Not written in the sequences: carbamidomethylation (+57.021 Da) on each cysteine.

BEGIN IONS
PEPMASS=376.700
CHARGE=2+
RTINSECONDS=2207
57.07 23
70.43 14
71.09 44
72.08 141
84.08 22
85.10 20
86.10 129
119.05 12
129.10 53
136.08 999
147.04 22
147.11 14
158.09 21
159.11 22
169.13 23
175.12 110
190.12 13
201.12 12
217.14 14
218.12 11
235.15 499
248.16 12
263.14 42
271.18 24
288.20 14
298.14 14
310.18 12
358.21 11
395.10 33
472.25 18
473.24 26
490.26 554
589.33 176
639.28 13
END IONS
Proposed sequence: YVQSAGK - moderate, 75%
Labelled peaks: 147.11 y1, 490.26 y5, 589.33 y6, 263.14 b2, 129.10 y1-H2O, 472.25 y5-H2O, 473.24 y5-NH3, 235.15 a2, 72.08 Imm-V, 84.08 Imm-K-NH3, 136.08 Imm-Y

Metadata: The peptides result from digestion with trypsin. Instrument used: Q Exactive.